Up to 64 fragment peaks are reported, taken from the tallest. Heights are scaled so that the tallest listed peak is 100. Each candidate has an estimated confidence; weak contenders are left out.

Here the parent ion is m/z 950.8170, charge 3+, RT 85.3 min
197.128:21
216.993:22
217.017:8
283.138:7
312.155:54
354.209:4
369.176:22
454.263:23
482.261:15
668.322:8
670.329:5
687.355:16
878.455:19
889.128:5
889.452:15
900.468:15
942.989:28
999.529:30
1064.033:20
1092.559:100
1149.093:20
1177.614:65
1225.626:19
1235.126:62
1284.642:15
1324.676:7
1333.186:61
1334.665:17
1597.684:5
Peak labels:
| m/z | ion |
|---|---|
| 197.13 | internal PV |
| 283.14 | b3 |
| 312.16 | internal PVD |
| 369.18 | internal PVDG |
| 482.26 | internal PVDGL |
| 670.33 | y6-17 |
| 687.36 | y6 |
| 878.46 | y17^2 |
| 900.47 | y9 |
| 942.99 | y18^2 |
| 999.53 | y19^2 |
| 1064.03 | y20^2 |
| 1092.56 | y21^2 |
| 1149.09 | y22^2 |
| 1177.61 | y23^2 |
| 1225.63 | y12 |
| 1235.13 | y24^2 |
| 1284.64 | y25^2 |
| 1324.68 | y26-17^2 |
| 1333.19 | y26^2 |
Proposed peptide: GQPVDGLGEIETTATRPVEAAAPGVMQR
Certainty: good
Other contenders: none
Formula: C120H200N36O42S | Calculated monoisotopic mass: 2849.4342 Da | Bonds covered: 13 of 27 | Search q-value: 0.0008 | Precursor neutral mass: 2849.429 Da | Termini: one end was not made by the enzyme | Order not shown by the fragments: G1-Q2, T12-R16, P17-E19, P23-R28

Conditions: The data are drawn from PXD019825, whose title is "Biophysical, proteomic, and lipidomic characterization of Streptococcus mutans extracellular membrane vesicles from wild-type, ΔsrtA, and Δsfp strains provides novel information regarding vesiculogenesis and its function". Sampled organism(s): Streptococcus mutans serotype C. Peptides were produced with trypsin as the protease. Data were collected on Q Exactive HF.